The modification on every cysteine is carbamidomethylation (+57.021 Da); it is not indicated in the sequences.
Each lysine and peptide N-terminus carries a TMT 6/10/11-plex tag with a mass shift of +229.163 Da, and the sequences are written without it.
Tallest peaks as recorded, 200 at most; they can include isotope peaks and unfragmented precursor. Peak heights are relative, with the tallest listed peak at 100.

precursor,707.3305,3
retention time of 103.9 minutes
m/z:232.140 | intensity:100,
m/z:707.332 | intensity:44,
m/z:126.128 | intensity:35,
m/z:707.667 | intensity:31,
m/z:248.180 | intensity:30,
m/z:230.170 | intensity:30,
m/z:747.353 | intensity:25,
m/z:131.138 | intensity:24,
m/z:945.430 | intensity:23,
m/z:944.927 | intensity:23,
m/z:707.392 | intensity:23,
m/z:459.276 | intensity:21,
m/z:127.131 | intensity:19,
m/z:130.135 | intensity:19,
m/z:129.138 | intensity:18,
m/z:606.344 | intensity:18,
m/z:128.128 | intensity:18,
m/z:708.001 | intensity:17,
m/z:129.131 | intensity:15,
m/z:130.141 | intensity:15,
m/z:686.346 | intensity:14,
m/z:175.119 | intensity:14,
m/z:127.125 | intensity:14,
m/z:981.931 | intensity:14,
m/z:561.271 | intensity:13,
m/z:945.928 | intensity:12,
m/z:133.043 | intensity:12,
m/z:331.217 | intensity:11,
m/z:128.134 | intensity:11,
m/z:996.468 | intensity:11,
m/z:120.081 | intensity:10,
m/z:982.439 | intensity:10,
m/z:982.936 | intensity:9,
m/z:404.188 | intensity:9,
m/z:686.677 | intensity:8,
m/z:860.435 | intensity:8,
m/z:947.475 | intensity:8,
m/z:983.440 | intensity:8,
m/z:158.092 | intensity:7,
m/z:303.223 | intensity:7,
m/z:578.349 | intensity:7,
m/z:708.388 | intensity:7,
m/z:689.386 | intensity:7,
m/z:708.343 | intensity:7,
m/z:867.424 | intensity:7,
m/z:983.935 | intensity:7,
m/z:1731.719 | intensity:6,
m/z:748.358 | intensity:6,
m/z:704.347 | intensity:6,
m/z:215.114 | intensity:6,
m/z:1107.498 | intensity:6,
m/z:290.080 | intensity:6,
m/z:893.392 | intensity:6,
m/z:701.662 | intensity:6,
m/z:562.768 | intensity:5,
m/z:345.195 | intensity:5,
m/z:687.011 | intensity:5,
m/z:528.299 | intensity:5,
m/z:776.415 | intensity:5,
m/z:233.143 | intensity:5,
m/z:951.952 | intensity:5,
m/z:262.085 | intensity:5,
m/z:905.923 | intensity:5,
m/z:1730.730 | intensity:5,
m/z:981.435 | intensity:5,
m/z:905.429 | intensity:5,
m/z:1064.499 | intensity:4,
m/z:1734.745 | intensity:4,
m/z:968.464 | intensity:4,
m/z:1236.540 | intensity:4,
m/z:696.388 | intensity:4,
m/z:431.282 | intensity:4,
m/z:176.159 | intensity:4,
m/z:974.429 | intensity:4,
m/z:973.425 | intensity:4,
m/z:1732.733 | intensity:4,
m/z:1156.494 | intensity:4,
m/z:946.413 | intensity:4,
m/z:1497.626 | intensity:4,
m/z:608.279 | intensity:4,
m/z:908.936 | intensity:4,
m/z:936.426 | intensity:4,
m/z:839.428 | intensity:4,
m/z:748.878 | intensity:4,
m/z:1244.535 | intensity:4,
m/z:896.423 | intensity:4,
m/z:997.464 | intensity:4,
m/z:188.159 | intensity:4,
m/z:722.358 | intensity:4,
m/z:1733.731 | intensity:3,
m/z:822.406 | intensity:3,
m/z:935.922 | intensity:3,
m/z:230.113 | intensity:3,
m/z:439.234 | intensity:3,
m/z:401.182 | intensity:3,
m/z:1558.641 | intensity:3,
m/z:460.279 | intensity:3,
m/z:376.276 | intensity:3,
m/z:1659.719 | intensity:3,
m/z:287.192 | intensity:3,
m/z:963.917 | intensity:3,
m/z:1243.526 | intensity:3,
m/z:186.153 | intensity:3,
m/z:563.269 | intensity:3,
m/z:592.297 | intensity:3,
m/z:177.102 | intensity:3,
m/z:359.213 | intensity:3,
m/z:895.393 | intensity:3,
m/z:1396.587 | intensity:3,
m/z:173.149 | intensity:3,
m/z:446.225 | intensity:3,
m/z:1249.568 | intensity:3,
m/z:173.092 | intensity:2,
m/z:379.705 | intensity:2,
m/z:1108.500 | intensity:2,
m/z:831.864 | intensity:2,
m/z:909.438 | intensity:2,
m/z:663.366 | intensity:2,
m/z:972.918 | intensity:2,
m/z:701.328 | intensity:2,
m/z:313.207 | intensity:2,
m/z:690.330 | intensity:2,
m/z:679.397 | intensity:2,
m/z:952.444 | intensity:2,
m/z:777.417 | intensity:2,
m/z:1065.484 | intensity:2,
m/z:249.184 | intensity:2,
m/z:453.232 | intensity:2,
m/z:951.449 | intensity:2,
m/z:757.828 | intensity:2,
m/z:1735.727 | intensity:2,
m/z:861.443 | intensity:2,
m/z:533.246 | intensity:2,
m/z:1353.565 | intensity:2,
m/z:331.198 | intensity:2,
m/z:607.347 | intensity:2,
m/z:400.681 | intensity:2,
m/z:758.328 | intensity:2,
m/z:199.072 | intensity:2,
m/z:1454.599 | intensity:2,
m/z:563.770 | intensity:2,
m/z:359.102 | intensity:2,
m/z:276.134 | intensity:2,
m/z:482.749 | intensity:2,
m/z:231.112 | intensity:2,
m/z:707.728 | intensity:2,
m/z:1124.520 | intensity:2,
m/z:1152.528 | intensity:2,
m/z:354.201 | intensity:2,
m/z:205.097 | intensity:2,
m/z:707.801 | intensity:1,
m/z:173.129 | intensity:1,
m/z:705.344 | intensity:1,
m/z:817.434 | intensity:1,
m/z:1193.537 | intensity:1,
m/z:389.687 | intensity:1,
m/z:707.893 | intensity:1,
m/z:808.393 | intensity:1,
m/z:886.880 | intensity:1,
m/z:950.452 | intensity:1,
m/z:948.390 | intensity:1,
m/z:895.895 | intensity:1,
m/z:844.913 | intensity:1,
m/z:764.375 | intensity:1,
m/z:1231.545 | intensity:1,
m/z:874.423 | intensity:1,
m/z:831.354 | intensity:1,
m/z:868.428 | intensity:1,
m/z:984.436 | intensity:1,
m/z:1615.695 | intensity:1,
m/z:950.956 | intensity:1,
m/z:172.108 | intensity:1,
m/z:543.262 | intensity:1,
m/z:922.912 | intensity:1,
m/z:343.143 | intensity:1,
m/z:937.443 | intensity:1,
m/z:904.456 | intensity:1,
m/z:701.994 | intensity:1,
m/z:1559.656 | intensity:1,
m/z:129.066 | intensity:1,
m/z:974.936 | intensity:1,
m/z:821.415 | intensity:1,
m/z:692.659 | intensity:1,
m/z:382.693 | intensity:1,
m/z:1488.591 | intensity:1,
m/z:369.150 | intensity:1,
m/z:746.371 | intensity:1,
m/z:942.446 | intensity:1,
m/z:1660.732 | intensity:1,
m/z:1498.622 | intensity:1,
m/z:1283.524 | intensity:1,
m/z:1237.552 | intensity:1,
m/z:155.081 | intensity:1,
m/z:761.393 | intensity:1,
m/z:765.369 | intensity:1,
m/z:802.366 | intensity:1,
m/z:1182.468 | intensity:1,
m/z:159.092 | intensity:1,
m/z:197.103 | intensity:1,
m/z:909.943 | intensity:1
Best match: TQFTCECSIGFRGDGR
Match confidence: near certain, 99%
Next best: none found
Chemical formula: C85[13C]4H139N26[15N]O29S2 | Theoretical neutral mass: 2118.9778 Da | Mass error: -3.8 ppm | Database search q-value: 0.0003 | Protein match: Nidogen-1 (NID1, P14543) | Protein's organism: Homo sapiens | Measured neutral mass: 2118.970 Da
Fragment ions:
120.081,imm. F
126.128,reporter ion
127.125,reporter ion
127.131,reporter ion
128.128,reporter ion
128.134,reporter ion
129.131,reporter ion
129.138,reporter ion
130.135,reporter ion
130.141,reporter ion
131.138,reporter ion
133.043,imm. C(cam)
158.092,y1-NH3
175.119,y1
177.102,internal-GF-CO
205.097,internal-GF
215.114,y2-NH3
230.170,cleaved tag
232.140,y2
233.143,y2 13C
262.085,internal-TC
276.134,internal-QF
290.080,internal-CE
303.223,a1
331.217,b1
382.693,y7 2+
404.188,y4
431.282,a2
439.234,y8 2+
459.276,b2
460.279,b2 13C
482.749,y9 2+
543.262,y5-NH3
562.768,y10 2+
563.269,y10 2+ 13C
563.770,y10 2+ 13C2
578.349,a3
606.344,b3
607.347,b3 13C
689.386,b4-H2O
690.330,y6-NH3
701.328,parent-H2O 3+
701.662,parent-NH3 3+
701.994,parent-NH3 3+ 13C
707.332,parent 3+
707.667,parent 3+ 13C
746.371,y7-H2O
747.353,y7-NH3
748.358,y7-NH3 13C
757.828,y13 2+
758.328,y13 2+ 13C
764.375,y7
831.354,y14 2+
839.428,a5
860.435,y8-NH3
861.443,y8-NH3 13C
867.424,b5
868.428,b5 13C
886.880,y15-NH3 2+
895.393,y15 2+
895.895,y15 2+ 13C
935.922,b14-H2O 2+
936.426,b14-H2O 2+ 13C
944.927,b14 2+
945.430,b14 2+ 13C
945.928,b14 2+ 13C2
947.475,y9-NH3
968.464,a6
996.468,b6
997.464,b6 13C
1107.498,y10-NH3
1108.500,y10-NH3 13C
1124.520,y10
1156.494,b7
1236.540,y11-NH3
1237.552,y11-NH3 13C
1243.526,b8
1244.535,b8 13C
1497.626,y13-NH3
1498.622,y13-NH3 13C

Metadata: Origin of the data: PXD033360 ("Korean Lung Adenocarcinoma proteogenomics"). The sample was obtained from Homo sapiens. Sample conditions: material: lung tissue; clinical group: never-smoker lung adenocarcinoma without EGFR or ALK alteration; extract: tryptic peptides, high-pH reversed-phase fraction, global proteome; fraction: 12. Proteins were digested with trypsin. MS/MS on Q Exactive, fragmentation by HCD.